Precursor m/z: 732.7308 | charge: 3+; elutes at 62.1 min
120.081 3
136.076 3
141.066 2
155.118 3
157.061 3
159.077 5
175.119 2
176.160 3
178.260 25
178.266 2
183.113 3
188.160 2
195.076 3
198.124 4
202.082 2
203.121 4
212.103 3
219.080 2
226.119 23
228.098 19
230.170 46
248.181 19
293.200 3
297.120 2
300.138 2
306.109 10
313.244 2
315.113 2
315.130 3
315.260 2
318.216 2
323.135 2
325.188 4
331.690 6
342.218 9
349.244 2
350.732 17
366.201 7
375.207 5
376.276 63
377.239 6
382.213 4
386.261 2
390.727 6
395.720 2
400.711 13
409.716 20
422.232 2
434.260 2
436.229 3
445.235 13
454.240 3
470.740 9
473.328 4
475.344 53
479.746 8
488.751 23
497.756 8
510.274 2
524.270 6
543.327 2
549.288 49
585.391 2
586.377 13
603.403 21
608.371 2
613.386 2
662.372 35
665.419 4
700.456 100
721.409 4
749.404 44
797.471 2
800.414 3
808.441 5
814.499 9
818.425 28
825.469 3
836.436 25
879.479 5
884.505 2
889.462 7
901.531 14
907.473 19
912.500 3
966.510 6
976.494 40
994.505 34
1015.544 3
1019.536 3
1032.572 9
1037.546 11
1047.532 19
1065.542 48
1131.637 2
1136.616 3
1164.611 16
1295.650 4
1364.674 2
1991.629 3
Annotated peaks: y1 +K[TMT6plex] 376.28, y2 +V 475.34, y3 +Q 603.40, y4 +P 700.46, y4^2+ 350.73, y5 +N 814.50, y6 +S 901.53, y7 +M 1032.57, y8 +V 1131.64, b1 +[TMT6plex]-F 377.24, b2 +G 434.26, b3 +D 549.29, b4 +L 662.37, b5 +S 749.40, b6 +S 836.44, b7 +A 907.47, b8 +S 994.51, b9 +A 1065.54, b10 +V 1164.61, b11 +M 1295.65, y3-H2O 585.39, y3-NH3 586.38, y4-NH3^2+ 342.22, y5-NH3 797.47, y6-NH3 884.51, y7-NH3 1015.54, b6-H2O 818.43, b7-H2O 889.46, b8-H2O 976.49, b9-H2O 1047.53, b12-H2O 1364.67, a1 349.24, a5 721.41, a6 808.44, a7 879.48, a8 966.51, a9 1037.55, a10 1136.62, internal-SA-H2O 141.07, internal-SA 159.08, internal-PQ-CO 198.12, internal-SN 202.08, internal-NP 212.10, internal-MS 219.08, internal-PQ 226.12, internal-PQV 325.19, imm(F) 120.08, tag ion 230.17
Best candidate: [TMT6plex]-FGDLSSASAVMSNPQVK[TMT6plex] (0.99)
PTMs: a TMT 6/10/11-plex tag on the N-terminus and a TMT 6/10/11-plex tag on K17
Monoisotopic mass: 2195.1662 Da
Precursor error: +2.0 ppm
Bonds covered: 16 of 16
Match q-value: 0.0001
Order not shown by the fragments: none

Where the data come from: Derived from Cricetulus griseus. The sample: tmt channels: CHO-K1-IgG cells, CHL-YN-IgG cells, lung tissue (triplicates); fraction: 24. Digestion: trypsin. Data were collected with HCD fragmentation on Orbitrap Fusion Lumos.